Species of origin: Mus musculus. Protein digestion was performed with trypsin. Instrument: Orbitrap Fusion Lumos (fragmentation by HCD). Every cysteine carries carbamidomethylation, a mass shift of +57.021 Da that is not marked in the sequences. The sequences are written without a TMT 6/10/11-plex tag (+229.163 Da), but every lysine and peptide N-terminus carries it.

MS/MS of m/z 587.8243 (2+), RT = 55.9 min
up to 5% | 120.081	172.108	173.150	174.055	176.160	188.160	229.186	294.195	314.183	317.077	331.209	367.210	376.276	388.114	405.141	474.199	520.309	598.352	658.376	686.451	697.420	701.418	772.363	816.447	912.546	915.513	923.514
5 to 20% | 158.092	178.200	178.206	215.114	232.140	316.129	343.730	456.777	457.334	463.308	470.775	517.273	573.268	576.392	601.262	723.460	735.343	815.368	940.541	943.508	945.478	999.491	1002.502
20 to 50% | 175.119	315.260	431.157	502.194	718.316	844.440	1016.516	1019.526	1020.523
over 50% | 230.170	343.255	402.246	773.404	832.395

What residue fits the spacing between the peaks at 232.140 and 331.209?
The interval measures 99.069 and matches valine (V), residue mass 99.068.

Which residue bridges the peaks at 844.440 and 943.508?
Observed difference: 99.068. Matching residue: valine (V). Residue mass: 99.068.

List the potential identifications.
LPW[Dioxidation]DAVGR (0.90)

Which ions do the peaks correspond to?
y1-17	158.092
y1	175.119
y2-17	215.114
cleaved tag	230.170
y2	232.140
y3-17	314.183
a1	315.260
int(PW[Dioxidation])	316.129
y3	331.209
b1	343.255
y4	402.246
int(W[Dioxidation]DA)	405.141
int(PW[Dioxidation]D)	431.157
int(PW[Dioxidation]DA)	502.194
y5	517.273
int(PW[Dioxidation]DAV)	601.262
b3	658.376
y6-17	718.316
y6	735.343
b4	773.404
y7-17	815.368
a5	816.447
y7	832.395
b5	844.440
a6	915.513
b6	943.508